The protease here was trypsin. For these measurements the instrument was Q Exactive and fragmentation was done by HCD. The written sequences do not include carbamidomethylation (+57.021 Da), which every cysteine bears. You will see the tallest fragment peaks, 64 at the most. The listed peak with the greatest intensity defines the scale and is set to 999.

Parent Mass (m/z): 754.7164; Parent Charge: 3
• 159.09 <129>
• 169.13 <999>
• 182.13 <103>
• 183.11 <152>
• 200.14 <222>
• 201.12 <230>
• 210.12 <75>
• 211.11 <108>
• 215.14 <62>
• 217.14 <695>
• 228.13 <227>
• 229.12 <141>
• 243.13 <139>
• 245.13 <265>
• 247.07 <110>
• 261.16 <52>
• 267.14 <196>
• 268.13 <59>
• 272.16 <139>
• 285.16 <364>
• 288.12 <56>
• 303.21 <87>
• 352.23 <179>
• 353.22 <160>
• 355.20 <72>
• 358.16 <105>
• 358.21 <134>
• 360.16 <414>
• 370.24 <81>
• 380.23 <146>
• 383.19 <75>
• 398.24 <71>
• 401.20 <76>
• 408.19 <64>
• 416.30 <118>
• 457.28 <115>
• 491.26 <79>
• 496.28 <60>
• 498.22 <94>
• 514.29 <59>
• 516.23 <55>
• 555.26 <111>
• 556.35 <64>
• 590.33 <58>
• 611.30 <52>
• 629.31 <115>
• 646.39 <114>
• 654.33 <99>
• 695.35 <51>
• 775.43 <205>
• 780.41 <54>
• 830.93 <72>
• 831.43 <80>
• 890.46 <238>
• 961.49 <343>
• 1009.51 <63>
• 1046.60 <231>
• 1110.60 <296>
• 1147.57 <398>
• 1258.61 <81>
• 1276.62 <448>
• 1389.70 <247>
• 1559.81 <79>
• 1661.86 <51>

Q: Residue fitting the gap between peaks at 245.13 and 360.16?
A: The gap equals 115.03 and corresponds to aspartate (D), which has a residue mass of 115.03.

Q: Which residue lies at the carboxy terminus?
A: K = lysine.

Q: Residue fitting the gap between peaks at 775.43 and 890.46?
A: The gap amounts to 115.03; the matching residue is aspartate (D) at residue mass 115.03.

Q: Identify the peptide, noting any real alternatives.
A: LMDLETGLIEWADETEIRK, probability 99%

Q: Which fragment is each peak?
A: 303.21 is y2 | 416.30 is y3 | 646.39 is y5 | 775.43 is y6 | 890.46 is y7 | 961.49 is y8 | 1147.57 is y9 | 1276.62 is y10 | 1389.70 is y11 | 695.35 is y11 2+ | 1559.81 is y13 | 780.41 is y13 2+ | 830.93 is y14 2+ | 1009.51 is y17 2+ | 245.13 is b2 | 360.16 is b3 | 200.14 is y3-NH3 2+ | 1258.61 is y10-H2O | 217.14 is a2 | 201.12 is int DL-CO | 215.14 is int LE-CO | 229.12 is int DL | 243.13 is int LE | 247.07 is int MD | 272.16 is int TGL | 288.12 is int ETG | 358.16 is int DLE | 401.20 is int LETG | 159.09 is imm. W | 831.43 is y14 2+ isotope
Another precursor seems to contribute: QVGIPFIVVFM(+15.99)NK (2+, m/z 754.42): 228.13 is b2 | 261.16 is y2 | 285.16 is b3 | 398.24 is b4 | 408.19 is y3 | 555.26 is y4 | 654.33 is y5 | 1110.60 is y9